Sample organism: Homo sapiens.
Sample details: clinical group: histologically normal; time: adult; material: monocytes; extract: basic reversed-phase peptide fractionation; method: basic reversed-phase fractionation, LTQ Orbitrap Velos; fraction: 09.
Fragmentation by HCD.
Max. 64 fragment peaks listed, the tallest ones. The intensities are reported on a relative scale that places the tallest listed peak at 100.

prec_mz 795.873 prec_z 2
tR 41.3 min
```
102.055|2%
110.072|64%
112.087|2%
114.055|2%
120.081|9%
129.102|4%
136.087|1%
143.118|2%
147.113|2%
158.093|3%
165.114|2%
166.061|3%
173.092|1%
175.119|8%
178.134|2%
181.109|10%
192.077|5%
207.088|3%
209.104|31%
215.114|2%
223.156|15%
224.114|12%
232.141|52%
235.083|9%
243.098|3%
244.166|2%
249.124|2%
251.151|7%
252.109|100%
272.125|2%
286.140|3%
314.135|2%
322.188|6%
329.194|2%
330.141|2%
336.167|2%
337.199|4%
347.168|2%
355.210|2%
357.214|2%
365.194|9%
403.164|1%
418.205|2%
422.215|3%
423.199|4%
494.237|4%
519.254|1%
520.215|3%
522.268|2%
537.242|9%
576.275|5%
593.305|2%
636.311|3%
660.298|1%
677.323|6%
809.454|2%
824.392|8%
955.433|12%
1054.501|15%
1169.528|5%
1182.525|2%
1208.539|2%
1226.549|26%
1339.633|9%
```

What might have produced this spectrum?
(carb)-AHIGDVMFTGTADGR - 0.99

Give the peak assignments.
| m/z | ion |
|---|---|
| 175.12 | y1 |
| 232.14 | y2 |
| 347.17 | y3 |
| 418.21 | y4 |
| 519.25 | y5 |
| 576.28 | y6 |
| 677.32 | y7 |
| 824.39 | y8 |
| 955.43 | y9 |
| 1054.50 | y10 |
| 1169.53 | y11 |
| 1226.55 | y12 |
| 1339.63 | y13 |
| 252.11 | b2 |
| 365.19 | b3 |
| 422.22 | b4 |
| 537.24 | b5 |
| 636.31 | b6 |
| 158.09 | y1-NH3 |
| 215.11 | y2-NH3 |
| 330.14 | y3-NH3 |
| 660.30 | y7-NH3 |
| 1208.54 | y12-H2O |
| 224.11 | a2 |
| 337.20 | a3 |
| 173.09 | TA internal |
| 223.16 | HI-CO internal |
| 249.12 | FT internal |
| 251.15 | HI internal |
| 272.13 | GDV internal |
| 286.14 | IGD internal |
| 403.16 | GDVM internal |
| 423.20 | HIGD internal |
| 110.07 | immonium H |
| 112.09 | immonium R-NH3 |
| 120.08 | immonium F |

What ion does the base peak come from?
For m/z 252.109, the assignment is b2: the first 2 residues (AH), charge 1+.

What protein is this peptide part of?
Adipocyte plasma membrane-associated protein (APMAP, Q9HDC9), residues 106 to 120.

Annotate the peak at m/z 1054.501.
Identity of m/z 1054.501: y10 - the last 10 residues (VMFTGTADGR), charge 1+.